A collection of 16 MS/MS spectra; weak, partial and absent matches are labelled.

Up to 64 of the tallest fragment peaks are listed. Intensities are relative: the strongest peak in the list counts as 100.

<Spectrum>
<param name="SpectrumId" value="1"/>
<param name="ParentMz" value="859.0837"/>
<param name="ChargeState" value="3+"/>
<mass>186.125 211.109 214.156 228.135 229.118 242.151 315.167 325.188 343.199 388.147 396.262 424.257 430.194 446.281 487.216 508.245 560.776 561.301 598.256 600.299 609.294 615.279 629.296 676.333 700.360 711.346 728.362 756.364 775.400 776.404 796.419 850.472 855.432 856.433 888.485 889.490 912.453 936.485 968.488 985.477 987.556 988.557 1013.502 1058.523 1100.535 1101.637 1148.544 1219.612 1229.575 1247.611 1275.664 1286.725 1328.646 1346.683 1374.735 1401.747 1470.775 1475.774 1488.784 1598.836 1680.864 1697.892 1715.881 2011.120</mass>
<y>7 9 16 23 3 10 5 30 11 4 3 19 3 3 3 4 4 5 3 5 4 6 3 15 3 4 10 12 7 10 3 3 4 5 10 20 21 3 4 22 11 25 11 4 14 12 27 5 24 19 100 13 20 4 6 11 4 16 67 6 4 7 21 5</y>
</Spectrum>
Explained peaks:
- y4, 508.245
- y5, 609.294
- b6-NH3, 711.346
- y6, 756.364
- y7, 855.432
- b8, 856.433
- y8, 912.453
- b9, 985.477
- y9, 1013.502
- y10, 1100.535
- b10, 1148.544
- a11, 1219.612
- y11, 1229.575
- b11, 1247.611
- y12, 1328.646
- b12, 1346.683
Putative peptide: (+57.02)-IKWGDAGAEYVVESTGVFTTMEK, probability 0.40 or IK(+57.02)WGDAGAEYVVESTGVFTTMEK, probability 0.25
Measured neutral mass: 2574.229 Da

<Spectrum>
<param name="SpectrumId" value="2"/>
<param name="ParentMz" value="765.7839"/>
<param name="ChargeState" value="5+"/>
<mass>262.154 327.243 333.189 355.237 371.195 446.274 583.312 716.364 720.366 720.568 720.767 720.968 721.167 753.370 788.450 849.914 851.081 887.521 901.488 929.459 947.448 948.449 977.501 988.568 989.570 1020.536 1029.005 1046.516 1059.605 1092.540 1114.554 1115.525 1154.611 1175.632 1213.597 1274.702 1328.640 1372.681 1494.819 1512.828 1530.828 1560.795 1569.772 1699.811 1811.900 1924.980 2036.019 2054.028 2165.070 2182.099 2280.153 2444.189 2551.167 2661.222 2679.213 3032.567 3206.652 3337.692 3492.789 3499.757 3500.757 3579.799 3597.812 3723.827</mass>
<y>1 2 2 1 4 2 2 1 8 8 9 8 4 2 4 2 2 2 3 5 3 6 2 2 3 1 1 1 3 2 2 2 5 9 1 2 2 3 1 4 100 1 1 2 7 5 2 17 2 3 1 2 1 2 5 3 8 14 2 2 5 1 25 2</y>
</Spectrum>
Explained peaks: no assignments
Putative peptide: unknown
Measured neutral mass: 3823.883 Da

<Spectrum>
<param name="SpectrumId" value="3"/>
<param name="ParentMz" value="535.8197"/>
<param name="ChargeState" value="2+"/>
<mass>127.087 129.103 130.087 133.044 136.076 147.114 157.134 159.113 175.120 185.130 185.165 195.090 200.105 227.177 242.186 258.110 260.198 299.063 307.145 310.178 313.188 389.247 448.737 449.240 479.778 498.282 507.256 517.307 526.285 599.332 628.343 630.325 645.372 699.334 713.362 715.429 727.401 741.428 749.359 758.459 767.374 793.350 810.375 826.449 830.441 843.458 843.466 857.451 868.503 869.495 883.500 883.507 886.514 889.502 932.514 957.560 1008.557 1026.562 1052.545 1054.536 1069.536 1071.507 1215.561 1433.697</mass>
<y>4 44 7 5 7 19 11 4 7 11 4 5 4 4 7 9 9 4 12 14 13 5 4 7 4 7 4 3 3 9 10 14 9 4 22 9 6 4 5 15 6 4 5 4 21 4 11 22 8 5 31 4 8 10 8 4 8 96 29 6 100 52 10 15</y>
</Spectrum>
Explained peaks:
- y1-H2O, 129.103
- y1-NH3, 130.087
- y1, 147.114
- a2, 157.134
- b2, 185.130
- b3, 313.188
- y3, 389.247
- y4, 517.307
- y5-NH3, 628.343
- y5, 645.372
- y6-NH3, 741.428
- y6, 758.459
- y7-NH3, 869.495
- y7, 886.514
- y8, 957.560
Putative peptide: LAQIQQAK(+43.01)K, probability 0.90
Measured neutral mass: 1069.625 Da

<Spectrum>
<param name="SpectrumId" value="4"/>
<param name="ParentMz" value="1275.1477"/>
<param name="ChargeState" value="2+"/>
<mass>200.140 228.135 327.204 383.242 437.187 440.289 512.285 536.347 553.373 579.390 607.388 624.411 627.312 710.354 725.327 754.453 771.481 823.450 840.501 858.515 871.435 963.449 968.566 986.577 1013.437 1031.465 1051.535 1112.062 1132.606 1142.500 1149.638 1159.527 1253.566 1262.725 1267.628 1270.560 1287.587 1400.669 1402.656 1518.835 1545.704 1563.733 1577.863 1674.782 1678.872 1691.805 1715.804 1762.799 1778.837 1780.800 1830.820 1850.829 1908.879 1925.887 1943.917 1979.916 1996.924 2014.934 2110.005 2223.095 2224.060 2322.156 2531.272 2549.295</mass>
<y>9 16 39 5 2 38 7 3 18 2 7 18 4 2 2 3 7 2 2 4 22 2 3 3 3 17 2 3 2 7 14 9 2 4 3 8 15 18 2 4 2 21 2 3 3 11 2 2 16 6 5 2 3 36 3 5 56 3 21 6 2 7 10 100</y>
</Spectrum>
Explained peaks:
- a2, 200.140
- b2, 228.135
- b3, 327.204
- y3, 383.242
- b4, 440.289
- y4, 512.285
- b5, 553.373
- b6, 624.411
- y5, 627.312
- int PFDEHV, 725.327
- b7, 771.481
- b8-H2O, 840.501
- b8, 858.515
- y7, 871.435
- y15^2, 963.449
- b9-H2O, 968.566
- b9, 986.577
- y8, 1031.465
- y18^2, 1112.062
- b10-NH3, 1132.606
- y9-NH3, 1142.500
- b10, 1149.638
- y9, 1159.527
- b11, 1262.725
- y10-NH3, 1270.560
- y10, 1287.587
- y11, 1400.669
- b13, 1518.835
- y12, 1563.733
- y13-NH3, 1674.782
- b14, 1678.872
- y13, 1691.805
- y14, 1778.837
- y15-NH3, 1908.879
- y15, 1925.887
- y16-NH3, 1979.916
- y16, 1996.924
- y17, 2110.005
- y18, 2223.095
- y19, 2322.156
- p, 2549.295
Putative peptide: (+57.02)-GLVLIAFSQYLQQC(+57.02)PFDEHVK, probability 0.50
Measured neutral mass: 2548.281 Da

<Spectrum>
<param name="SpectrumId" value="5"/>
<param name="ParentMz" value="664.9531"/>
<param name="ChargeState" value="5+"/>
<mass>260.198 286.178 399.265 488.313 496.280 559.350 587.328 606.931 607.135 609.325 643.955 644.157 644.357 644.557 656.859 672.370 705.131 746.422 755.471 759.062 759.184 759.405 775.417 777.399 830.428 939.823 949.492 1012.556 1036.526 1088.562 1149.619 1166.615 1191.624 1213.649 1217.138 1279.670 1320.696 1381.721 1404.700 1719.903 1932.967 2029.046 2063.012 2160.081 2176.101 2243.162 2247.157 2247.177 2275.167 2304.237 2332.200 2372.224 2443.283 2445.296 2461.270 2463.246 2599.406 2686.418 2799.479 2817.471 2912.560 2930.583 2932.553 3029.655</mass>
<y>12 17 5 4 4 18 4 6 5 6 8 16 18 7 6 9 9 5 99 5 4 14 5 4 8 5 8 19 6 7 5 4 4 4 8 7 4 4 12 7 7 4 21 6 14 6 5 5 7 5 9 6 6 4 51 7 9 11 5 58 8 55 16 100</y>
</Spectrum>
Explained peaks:
- y2, 260.198
- b3, 286.178
- b4, 399.265
- y4, 488.313
- int PVAVE, 496.280
- y5, 559.350
- b5, 587.328
- b11-NH3^2, 609.325
- y7, 755.471
- b25^2, 1381.721
- b27, 2932.553
Putative peptide: SVVLM(+57.02)SHLGRPDGVPMPDKYSLEPVAVELK, probability 0.15 or SVVLMSHLGRPDGVPMPDK(+57.02)YSLEPVAVELK, probability 0.10 or SVVLMSH(+57.02)LGRPDGVPMPDKYSLEPVAVELK, probability 0.05
Measured neutral mass: 3319.729 Da

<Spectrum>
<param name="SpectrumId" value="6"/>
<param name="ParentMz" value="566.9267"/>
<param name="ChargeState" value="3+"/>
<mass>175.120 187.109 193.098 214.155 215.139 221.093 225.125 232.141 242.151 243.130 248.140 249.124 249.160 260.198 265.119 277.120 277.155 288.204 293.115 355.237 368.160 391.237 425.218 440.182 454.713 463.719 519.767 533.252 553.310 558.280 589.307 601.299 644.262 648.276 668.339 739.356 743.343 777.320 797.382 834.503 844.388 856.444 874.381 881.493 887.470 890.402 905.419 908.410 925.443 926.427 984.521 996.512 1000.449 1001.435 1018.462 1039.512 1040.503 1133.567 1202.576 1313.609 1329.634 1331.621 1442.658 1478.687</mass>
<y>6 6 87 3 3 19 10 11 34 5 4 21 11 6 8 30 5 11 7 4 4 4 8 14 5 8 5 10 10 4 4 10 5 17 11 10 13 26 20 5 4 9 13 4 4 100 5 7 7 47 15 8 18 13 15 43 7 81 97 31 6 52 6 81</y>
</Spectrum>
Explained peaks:
- y1, 175.120
- a2, 193.098
- b2, 221.093
- int FE-CO, 249.124
- int YI-CO, 249.160
- int EY-CO, 265.119
- int FE, 277.120
- int YI, 277.155
- int EY, 293.115
- b3, 368.160
- y3, 425.218
- int YFE, 440.182
- y7-H2O^2, 454.713
- y7^2, 463.719
- y4, 553.310
- y5, 668.339
- y6, 797.382
- y7-H2O, 908.410
- y7, 926.427
- y8, 1039.512
- y9, 1202.576
- y10-H2O, 1313.609
- y10, 1331.621
- y11, 1478.687
Putative peptide: GYFEYIEEN(+0.98)KYSR, probability 0.99
Measured neutral mass: 1697.758 Da

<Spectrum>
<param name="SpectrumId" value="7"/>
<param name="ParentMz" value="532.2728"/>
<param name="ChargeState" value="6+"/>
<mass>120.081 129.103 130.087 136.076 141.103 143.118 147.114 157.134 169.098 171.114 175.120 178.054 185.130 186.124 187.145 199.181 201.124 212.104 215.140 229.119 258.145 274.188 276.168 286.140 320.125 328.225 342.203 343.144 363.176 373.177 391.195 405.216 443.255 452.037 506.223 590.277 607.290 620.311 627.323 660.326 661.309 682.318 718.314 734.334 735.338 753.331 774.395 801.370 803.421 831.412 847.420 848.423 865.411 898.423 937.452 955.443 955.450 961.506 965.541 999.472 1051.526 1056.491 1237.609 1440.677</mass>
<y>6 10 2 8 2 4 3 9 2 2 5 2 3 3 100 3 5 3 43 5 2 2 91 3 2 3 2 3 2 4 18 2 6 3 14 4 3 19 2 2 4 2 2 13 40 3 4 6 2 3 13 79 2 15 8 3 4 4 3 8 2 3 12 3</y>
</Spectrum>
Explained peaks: no assignments
Putative peptide: not identified
Measured neutral mass: 3187.593 Da

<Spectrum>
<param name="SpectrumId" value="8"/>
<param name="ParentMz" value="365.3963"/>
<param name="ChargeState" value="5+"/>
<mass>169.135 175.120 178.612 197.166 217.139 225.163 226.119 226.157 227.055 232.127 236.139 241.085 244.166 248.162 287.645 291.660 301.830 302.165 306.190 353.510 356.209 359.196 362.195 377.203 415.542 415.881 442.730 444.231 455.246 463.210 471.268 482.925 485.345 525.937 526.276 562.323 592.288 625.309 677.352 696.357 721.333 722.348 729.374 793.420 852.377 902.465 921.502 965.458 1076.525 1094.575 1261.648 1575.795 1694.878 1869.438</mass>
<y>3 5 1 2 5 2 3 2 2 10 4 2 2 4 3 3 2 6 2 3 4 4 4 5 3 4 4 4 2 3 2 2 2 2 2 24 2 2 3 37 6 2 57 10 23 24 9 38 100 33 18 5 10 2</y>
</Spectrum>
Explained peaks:
- b2^2, 178.612
- y2, 248.162
- b4^2, 291.660
- b2, 356.209
- y3-H2O, 359.196
- y3, 377.203
- y8-H2O^2, 442.730
- b12^3, 482.925
- b13^3, 525.937
- b13^3+i, 526.276
- y5, 562.323
- y6, 677.352
- b5, 696.357
- b6, 793.420
- y8, 902.465
- b7, 921.502
- b10, 1261.648
- b13, 1575.795
Putative peptide: (+43.01)-RRPENPKPQDGKETK, probability 0.90
Measured neutral mass: 1821.945 Da

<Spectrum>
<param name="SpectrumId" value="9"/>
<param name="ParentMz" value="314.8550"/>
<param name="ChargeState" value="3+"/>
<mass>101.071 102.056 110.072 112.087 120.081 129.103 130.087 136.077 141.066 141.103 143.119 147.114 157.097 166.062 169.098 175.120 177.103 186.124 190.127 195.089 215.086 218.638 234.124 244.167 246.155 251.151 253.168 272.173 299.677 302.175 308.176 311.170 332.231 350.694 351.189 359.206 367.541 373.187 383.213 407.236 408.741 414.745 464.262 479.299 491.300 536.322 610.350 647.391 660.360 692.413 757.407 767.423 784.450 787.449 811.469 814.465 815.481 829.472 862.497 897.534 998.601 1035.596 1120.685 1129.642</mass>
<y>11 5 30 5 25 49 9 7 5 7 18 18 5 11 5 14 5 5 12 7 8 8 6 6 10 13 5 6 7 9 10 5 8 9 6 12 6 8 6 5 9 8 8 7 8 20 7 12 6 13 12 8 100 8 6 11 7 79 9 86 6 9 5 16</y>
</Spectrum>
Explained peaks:
- immonium H, 110.072
- immonium F, 120.081
- y1-H2O, 129.103
- y1-NH3, 130.087
- y1, 147.114
- b2, 251.151
- b3, 308.176
- y2, 332.231
- b5, 464.262
- y3, 479.299
- y4, 536.322
- y6, 692.413
- y7, 829.472
Putative peptide: IHGVGFK(+57.02)K, probability 0.90
Measured neutral mass: 941.543 Da

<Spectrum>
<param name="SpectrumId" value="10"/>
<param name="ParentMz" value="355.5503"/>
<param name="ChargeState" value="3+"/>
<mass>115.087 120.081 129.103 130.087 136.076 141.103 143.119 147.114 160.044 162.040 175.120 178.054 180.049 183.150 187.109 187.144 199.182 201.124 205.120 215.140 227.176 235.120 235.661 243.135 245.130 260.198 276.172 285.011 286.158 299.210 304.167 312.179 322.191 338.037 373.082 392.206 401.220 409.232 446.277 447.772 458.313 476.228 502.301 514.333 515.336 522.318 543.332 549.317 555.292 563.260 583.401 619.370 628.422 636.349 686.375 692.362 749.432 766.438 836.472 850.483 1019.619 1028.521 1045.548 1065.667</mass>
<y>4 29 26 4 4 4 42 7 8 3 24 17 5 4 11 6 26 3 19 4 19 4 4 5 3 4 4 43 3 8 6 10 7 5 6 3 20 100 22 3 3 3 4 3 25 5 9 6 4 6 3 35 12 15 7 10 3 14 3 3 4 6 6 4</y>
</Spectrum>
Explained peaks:
- immonium F, 120.081
- b2-H2O^2, 141.103
- a1, 143.119
- y1, 175.120
- y3^2, 205.120
- int PH, 235.120
- int FP, 245.130
- int KF, 276.172
- b2, 299.210
- y2, 312.179
- y3-NH3, 392.206
- y3, 409.232
- b3, 446.277
- y7^2, 447.772
- a4, 515.336
- y4, 522.318
- b4, 543.332
- y5, 619.370
- y6, 766.438
Putative peptide: (+57.02)-IKFPLPHR, probability 0.80 or IK(+57.02)FPLPHR, probability 0.05
Measured neutral mass: 1063.629 Da

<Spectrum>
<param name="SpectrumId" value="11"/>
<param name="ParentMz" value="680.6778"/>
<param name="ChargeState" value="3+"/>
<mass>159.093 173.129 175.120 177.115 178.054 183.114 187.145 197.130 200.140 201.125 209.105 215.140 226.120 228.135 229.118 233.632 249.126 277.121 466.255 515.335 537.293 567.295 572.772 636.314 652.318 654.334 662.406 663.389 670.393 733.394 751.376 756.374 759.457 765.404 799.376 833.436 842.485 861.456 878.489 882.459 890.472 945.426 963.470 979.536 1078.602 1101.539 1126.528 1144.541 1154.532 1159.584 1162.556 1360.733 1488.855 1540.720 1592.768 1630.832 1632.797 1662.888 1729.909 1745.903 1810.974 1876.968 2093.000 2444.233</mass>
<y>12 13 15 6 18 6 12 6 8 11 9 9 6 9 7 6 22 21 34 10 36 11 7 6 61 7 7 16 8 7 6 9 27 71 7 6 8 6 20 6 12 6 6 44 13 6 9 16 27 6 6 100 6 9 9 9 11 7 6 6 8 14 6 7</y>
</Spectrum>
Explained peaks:
- int VT-CO, 173.129
- y1, 175.120
- int VT-H2O, 183.114
- int TI-CO, 187.145
- int TI-H2O, 197.130
- int VT, 201.125
- int TI, 215.140
- int APG, 226.120
- int ID, 229.118
- y4^2, 233.632
- a2, 249.126
- b2, 277.121
- y4, 466.255
- y5, 537.293
- b9-H2O^2, 572.772
- y6, 652.318
- y7, 765.404
- b6, 799.376
- y8-NH3, 861.456
- y8, 878.489
- y15^2, 882.459
- y9, 979.536
- y10, 1078.602
- b9-H2O, 1144.541
- b9, 1162.556
- y14, 1662.888
- y15-H2O, 1745.903
Putative peptide: FETSK(+43.01)YYVTIIDAPGHR, probability 0.65
Measured neutral mass: 2039.012 Da

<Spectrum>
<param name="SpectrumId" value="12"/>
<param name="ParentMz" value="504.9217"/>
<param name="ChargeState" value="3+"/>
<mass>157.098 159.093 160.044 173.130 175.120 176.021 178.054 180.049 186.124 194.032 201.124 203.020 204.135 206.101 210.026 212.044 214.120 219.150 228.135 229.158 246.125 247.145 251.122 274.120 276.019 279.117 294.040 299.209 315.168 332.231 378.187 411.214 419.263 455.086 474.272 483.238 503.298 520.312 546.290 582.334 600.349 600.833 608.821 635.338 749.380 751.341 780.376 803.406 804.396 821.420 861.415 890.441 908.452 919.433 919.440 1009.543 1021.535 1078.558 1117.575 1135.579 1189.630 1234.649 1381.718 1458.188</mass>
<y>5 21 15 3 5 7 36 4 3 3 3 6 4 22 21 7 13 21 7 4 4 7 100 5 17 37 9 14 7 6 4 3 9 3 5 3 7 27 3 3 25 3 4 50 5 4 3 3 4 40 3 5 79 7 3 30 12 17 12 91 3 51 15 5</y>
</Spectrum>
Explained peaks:
- int VG, 157.098
- immonium W, 159.093
- int LS-CO, 173.130
- y1-H2O, 186.124
- int LS, 201.124
- y1, 204.135
- int VGG, 214.120
- int FV-CO, 219.150
- int GGL, 228.135
- int SW-CO, 246.125
- int FV, 247.145
- a2, 251.122
- int SW, 274.120
- b2, 279.117
- int GGLS, 315.168
- y2, 332.231
- b3, 378.187
- y6^2, 411.214
- y3, 419.263
- y4, 520.312
- y11-H2O^2, 608.821
- y5, 635.338
- y6-H2O, 803.406
- y6-NH3, 804.396
- y6, 821.420
- y7-H2O, 890.441
- y7, 908.452
- y8, 1021.535
- y9, 1078.558
- y10-H2O, 1117.575
- y10, 1135.579
- y11, 1234.649
- y12, 1381.718
Putative peptide: MFVGGLSWDTSKK(+57.02), probability 0.35 or MFVGGLSWDTSK(+57.02)K, probability 0.35
Measured neutral mass: 1511.743 Da

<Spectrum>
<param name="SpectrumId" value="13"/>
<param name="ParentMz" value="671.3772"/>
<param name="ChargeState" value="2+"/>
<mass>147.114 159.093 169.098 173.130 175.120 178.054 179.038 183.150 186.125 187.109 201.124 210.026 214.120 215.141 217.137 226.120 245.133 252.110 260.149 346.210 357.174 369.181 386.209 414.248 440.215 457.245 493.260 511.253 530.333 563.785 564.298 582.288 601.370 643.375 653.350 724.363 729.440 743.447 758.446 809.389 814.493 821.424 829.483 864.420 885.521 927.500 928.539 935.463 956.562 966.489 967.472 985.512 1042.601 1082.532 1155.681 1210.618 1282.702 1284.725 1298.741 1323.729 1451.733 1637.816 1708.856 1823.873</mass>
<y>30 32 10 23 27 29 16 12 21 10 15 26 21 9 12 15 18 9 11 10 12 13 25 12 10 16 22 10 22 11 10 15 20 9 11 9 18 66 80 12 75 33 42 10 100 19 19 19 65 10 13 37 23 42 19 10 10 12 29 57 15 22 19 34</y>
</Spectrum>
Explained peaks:
- y1, 147.114
- a2, 187.109
- y2-NH3, 201.124
- int AAA, 214.120
- y3, 346.210
- b3-NH3, 369.181
- b3, 386.209
- b4-NH3, 440.215
- b4, 457.245
- b5-NH3, 511.253
- y5, 530.333
- b6-NH3, 582.288
- y6, 601.370
- b8-NH3, 724.363
- y8, 743.447
- y9, 814.493
- y10, 885.521
- y11, 956.562
Putative peptide: VDK(+43.01)AAAAAAALQAK, probability 0.85
Measured neutral mass: 1340.740 Da

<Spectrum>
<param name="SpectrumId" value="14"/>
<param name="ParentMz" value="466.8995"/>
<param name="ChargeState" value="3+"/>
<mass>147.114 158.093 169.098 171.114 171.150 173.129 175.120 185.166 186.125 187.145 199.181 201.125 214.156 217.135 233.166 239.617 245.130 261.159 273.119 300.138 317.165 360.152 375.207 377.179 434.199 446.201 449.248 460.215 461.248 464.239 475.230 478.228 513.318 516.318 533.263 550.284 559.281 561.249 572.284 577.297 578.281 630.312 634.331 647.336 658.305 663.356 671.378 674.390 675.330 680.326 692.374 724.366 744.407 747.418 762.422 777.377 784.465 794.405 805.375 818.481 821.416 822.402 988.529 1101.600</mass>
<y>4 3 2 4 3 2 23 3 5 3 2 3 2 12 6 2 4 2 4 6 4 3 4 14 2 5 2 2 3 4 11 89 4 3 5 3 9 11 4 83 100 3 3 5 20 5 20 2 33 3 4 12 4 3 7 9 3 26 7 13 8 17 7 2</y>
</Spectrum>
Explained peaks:
- y1-NH3, 158.093
- int VT-CO, 173.129
- y1, 175.120
- int VT, 201.125
- int PF-CO, 217.135
- y4^2, 239.617
- int PF, 245.130
- y2-NH3, 273.119
- b2-NH3, 300.138
- b2, 317.165
- y3-NH3, 360.152
- y3, 377.179
- y4-H2O, 460.215
- b3, 464.239
- y4, 478.228
- a4, 550.284
- y5-H2O, 559.281
- b4-NH3, 561.249
- y5, 577.297
- b4, 578.281
- a5, 647.336
- b5-NH3, 658.305
- b5, 675.330
- y6, 724.366
- a6, 794.405
- b6-NH3, 805.375
- y7, 821.416
- b6, 822.402
Putative peptide: (+57.02)-MKFNPFVTSDR, probability 0.40 or MK(+57.02)FNPFVTSDR, probability 0.35
Measured neutral mass: 1397.677 Da

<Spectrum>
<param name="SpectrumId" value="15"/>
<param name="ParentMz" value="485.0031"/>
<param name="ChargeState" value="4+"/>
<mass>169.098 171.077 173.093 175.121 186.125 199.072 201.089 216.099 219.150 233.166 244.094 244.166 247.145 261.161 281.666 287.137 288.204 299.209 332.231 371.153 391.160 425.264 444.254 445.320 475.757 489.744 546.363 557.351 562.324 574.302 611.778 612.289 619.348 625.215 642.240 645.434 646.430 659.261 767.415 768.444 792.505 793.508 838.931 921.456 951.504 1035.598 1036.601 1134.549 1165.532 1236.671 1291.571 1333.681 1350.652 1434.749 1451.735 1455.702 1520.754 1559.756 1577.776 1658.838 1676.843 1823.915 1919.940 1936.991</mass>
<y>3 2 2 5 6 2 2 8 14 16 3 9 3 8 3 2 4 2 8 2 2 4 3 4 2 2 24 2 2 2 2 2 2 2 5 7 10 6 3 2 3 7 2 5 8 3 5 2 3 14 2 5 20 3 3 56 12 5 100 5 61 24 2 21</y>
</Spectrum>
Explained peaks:
- y1, 175.121
- int FV-CO, 219.150
- a2, 233.166
- int FV, 247.145
- b2, 261.161
- y4^2, 281.666
- y2, 288.204
- int IK(+57.02), 299.209
- a3, 332.231
- y3, 425.264
- y4, 562.324
- y14^2, 838.931
- y7, 921.456
- y9, 1165.532
- y10, 1350.652
- y12, 1520.754
- y13-H2O, 1559.756
- y13, 1577.776
- y14-H2O, 1658.838
- y14, 1676.843
- y15, 1823.915
- p, 1936.991
Putative peptide: IFVGGIK(+57.02)EDTEEHHLR, probability 0.25 or IFVGGIKEDTE(+57.02)EHHLR, probability 0.10 or IFVGGIKEDTEE(+57.02)HHLR, probability 0.10 or IFVGGIKE(+57.02)DTEEHHLR, probability 0.05
Measured neutral mass: 1935.983 Da

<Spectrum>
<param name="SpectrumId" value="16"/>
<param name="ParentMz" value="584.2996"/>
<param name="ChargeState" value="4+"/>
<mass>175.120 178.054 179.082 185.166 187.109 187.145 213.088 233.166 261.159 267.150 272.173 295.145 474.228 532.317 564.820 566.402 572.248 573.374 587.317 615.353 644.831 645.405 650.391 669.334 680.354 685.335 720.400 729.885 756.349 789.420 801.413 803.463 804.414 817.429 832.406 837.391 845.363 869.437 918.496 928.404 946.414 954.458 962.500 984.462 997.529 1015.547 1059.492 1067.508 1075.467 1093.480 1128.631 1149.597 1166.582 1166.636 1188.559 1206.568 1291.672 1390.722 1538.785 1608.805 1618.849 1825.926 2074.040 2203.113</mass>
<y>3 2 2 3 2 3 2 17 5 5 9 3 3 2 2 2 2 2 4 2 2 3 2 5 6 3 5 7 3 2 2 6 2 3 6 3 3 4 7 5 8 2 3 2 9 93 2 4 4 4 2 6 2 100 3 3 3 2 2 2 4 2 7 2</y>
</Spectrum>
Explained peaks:
- a2, 233.166
- b2, 261.159
- y9^2, 564.820
- y4, 573.374
- y6, 803.463
- a7, 804.414
- b7, 832.406
- y7, 918.496
- y8-H2O, 997.529
- y8, 1015.547
- y9, 1128.631
- b10-H2O, 1188.559
- b10, 1206.568
- y15, 1825.926
- y17, 2074.040
- y18-H2O, 2203.113
Putative peptide: LFTFHADIC(+57.02)TLPDTEK(+57.02)QIK, probability 0.25 or LFTFHADIC(+57.02)TLPDTEKQIK(+57.02), probability 0.15
Measured neutral mass: 2333.169 Da

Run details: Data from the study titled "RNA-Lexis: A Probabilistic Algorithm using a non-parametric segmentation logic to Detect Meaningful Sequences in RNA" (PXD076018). Source organism: Homo sapiens. RNA pull-down; on-bead reduction (DTT), alkylation (iodoacetamide) in urea, trypsin digestion overnight; Evosep One 30 samples/day (44 min) on 15 cm C18 column; Orbitrap Exploris 480, positive mode, top-20 HCD data-dependent acquisition. Protease: trypsin. Mass spectrometer used: Orbitrap Exploris 480. Multiply charged fragments may be listed at their singly charged m/z, since the data were charge-deconvoluted.